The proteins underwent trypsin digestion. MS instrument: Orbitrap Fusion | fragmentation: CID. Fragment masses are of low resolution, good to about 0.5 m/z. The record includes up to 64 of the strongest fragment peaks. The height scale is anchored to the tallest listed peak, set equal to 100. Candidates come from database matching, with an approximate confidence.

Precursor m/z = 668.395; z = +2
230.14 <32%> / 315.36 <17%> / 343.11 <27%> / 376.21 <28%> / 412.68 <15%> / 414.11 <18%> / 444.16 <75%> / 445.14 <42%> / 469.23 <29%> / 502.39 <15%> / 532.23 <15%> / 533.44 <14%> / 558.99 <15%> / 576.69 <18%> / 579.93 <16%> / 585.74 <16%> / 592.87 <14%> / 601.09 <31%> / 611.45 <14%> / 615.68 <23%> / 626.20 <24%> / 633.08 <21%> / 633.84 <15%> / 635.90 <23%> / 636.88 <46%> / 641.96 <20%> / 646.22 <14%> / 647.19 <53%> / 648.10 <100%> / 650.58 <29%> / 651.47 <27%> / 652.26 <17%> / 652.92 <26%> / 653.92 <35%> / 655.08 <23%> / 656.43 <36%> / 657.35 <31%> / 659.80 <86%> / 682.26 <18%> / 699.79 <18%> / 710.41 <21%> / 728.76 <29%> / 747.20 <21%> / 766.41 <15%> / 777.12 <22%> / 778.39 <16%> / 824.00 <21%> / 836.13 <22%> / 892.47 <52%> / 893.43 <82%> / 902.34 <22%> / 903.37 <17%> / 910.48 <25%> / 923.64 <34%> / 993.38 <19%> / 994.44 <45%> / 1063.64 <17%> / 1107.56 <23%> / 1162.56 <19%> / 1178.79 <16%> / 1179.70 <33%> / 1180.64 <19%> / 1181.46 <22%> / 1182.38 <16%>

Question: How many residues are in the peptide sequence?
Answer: Residues: 9.

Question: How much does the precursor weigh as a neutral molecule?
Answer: 1334.775 Da, the result of (m/z minus 1.00728) times 2.

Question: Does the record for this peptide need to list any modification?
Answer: Yes, as follows: a TMT 6/10/11-plex tag on the N-terminus and acetylation on K7.

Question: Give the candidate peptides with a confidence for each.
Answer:
1. [TMT6plex]-LASYLDK[Acetyl]VR: strong

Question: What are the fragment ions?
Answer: 444.16 (y3 +K[Acetyl]VR), 993.38 (y8), 343.11 (b1 +[TMT6plex]-L), 414.11 (b2 +A), 892.47 (b6), 646.22 (b4-H2O)

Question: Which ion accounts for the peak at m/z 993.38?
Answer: The peak at m/z 993.38 is the ion y8, which here means the last 8 residues (ASYLDKVR), charge 1+.

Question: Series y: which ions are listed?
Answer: y3 and y8.

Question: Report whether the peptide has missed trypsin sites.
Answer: There are none.

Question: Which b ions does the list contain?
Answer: b1, b2 and b6.